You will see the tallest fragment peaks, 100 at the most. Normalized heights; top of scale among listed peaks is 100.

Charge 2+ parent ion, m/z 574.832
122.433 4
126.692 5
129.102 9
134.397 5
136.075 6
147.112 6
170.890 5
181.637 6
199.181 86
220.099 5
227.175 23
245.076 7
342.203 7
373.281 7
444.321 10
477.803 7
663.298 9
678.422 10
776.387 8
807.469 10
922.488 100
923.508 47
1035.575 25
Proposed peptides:
1. LLDEAYALLK (prob. 99%)
PTMs: none
Chemical formula: C54H89N11O16
Calculated monoisotopic mass: 1147.6489 Da
Fragment matches: 147.112 y1 | 373.281 y3 | 444.321 y4 | 678.422 y6 | 807.469 y7 | 922.488 y8 | 1035.575 y9 | 227.175 b2 | 342.203 b3 | 776.387 b7 | 129.102 y1-H2O | 199.181 a2 | 245.076 internal DE | 136.075 imm Y

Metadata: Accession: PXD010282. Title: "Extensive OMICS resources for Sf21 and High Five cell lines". Species listed for the study: Spodoptera frugiperda and Trichoplusia ni. The sample: strain: High Five; material: cells; extract: tryptic peptides, high pH reversed-phase prefractionated; method: MaxQuant Andromeda peak list, HCD FTMS. The protease used was trypsin. Multiply charged fragments may be listed at their singly charged m/z, since the data were charge-deconvoluted.